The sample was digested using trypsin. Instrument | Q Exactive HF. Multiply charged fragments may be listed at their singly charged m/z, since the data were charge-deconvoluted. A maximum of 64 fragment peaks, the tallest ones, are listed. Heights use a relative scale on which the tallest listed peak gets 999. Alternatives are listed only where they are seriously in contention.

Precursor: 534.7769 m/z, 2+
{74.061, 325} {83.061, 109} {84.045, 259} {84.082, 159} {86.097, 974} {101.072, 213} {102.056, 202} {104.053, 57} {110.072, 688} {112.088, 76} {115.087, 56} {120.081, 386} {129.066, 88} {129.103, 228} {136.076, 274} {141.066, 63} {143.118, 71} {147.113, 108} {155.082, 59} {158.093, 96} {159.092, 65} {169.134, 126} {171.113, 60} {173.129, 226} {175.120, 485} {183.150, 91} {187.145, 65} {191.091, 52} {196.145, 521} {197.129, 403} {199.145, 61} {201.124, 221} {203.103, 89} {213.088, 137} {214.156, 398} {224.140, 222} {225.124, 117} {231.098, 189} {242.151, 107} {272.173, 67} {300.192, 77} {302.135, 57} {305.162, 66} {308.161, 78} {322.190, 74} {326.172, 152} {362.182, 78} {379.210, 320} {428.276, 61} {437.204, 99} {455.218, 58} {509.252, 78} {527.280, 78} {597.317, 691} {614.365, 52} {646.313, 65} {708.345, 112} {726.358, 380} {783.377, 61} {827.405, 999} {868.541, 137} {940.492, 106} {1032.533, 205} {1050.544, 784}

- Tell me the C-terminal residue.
  Arginine, R.

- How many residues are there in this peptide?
  Length: 9 residues.

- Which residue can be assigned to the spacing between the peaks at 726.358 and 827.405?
  A residue mass of 101.048, that of threonine (T), matches the observed gap of 101.047.

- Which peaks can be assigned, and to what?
  y1 175.120, y2 322.190, y3 379.210, y5 597.317, y6 726.358, y7 827.405, y8 940.492, b2 242.151, y1-NH3 158.093, y2-NH3 305.162, y3-NH3 362.182, y4-NH3 509.252, y6-H2O 708.345, b2-H2O 224.140, b2-NH3 225.124, b3-NH3 326.172, b4-NH3 455.218, a1 101.072, a2 214.156, internal-TE-CO 203.103, internal-TE-H2O 213.088, internal-TE 231.098, internal-TEA 302.135, imm(T) 74.061, imm(E-H2O) 84.045, imm(L/I) 86.097, imm(E) 102.056, imm(R-NH3) 112.088, imm(F) 120.081

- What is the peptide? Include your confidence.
    QLTEAFGFR: firm

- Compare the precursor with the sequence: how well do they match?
  The calculated value is m/z 534.7773, and the resulting error is -0.7 ppm.

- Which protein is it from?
  Glyoxalase-like domain protein (SRIMR7_31870, A0ABY3Z9H8), residues 26 to 34.

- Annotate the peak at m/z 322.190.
  The signal at m/z 322.190 corresponds to y2, namely the last 2 residues (FR), charge 1+.